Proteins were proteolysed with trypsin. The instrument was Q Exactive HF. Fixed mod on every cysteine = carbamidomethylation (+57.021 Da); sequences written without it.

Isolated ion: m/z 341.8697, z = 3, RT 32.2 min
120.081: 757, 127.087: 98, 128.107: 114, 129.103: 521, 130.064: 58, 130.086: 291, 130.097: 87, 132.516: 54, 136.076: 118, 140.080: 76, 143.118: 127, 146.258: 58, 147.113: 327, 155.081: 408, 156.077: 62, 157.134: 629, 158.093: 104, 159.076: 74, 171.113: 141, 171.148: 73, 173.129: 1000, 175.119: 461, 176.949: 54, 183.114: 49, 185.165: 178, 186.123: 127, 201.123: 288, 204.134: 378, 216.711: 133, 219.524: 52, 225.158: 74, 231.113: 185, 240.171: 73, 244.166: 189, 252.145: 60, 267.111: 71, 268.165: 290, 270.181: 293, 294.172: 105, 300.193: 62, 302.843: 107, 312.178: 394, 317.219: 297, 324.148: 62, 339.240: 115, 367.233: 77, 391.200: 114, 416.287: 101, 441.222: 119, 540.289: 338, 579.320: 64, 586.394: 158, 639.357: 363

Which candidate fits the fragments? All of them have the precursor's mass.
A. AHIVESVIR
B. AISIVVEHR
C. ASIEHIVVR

Option: B; peptide: AISIVVEHR. Matched b and y fragment ions: 1 for A, 5 for B and 2 for C.

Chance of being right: 99%
Peak annotations: 157.134 -> a_2, 175.119 -> y_1, 312.178 -> y_2, 639.357 -> y_5, 540.289 -> y_4, 244.166 -> a_3, 441.222 -> y_3, 158.093 -> y_1-NH3, 367.233 -> b_4-H2O, 300.193 -> internal SIV